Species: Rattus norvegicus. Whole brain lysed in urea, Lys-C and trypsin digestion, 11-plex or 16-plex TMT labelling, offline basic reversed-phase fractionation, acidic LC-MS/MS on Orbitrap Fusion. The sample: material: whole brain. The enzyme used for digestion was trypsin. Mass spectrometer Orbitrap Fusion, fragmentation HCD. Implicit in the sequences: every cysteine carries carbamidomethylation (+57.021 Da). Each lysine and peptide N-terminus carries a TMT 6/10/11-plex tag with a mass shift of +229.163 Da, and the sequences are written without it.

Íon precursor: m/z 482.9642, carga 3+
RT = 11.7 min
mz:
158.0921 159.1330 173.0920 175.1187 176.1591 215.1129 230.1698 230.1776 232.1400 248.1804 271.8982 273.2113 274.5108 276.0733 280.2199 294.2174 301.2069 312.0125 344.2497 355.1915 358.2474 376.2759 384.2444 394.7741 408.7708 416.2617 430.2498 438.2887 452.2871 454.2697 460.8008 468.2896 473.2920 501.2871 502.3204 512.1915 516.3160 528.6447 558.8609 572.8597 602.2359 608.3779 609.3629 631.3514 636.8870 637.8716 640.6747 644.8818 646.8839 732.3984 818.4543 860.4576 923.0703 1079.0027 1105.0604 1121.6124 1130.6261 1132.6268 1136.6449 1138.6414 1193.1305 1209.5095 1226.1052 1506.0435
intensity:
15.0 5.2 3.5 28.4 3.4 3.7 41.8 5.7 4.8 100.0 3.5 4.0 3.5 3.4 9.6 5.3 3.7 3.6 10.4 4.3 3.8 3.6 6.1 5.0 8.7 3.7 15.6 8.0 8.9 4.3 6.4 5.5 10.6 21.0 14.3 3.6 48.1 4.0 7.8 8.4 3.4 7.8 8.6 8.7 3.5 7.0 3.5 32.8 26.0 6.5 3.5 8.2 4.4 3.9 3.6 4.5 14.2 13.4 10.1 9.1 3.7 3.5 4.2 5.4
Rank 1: KQTSQLAGR
Posterior probability: 99%
PTMs: only the fixed ones | Molecular formula: C56[13C]8H113N17[15N]2O18 | Mass error: -0.9 ppm | Bonds covered: 8 of 8 | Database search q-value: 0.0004 | Precursor neutral mass: 1445.871 Da | Order taken from the database: none
Annotation:
158.09  y1-NH3
175.12  y1
215.11  y2-NH3
230.17  tag ion
232.14  y2
294.22  b1++
358.25  b2++
408.77  b3++
416.26  y4
452.29  b4++
516.32  b5++
572.86  b6++
608.38  b7++
631.35  y6
636.89  b8++
732.40  y7
860.46  y8